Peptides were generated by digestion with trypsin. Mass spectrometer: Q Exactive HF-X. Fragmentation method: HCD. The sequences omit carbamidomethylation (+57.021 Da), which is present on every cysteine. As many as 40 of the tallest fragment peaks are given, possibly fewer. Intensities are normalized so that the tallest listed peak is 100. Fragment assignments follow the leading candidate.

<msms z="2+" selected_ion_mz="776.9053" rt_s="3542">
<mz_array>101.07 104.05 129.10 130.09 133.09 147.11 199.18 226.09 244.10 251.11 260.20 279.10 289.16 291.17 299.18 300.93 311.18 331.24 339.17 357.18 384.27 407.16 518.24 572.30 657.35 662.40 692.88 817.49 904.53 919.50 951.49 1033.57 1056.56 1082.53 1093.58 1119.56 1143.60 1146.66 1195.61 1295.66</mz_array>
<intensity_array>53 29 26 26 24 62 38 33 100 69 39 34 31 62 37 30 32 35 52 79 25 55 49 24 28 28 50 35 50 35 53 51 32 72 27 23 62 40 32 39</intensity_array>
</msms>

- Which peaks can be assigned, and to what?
  101.07 (Imm-Q) | 129.10 (y1-H2O) | 130.09 (y1-NH3) | 147.11 (y1) | 251.11 (a2) | 279.10 (b2) | 407.16 (b3) | 817.49 (y7) | 904.53 (y8) | 1033.57 (y9) | 1146.66 (y10)

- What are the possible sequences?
  DYQLESPLIEFAK (very likely)

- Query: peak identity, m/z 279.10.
  That's b2 at m/z 279.10, in other words the first 2 residues (DY), charge 1+.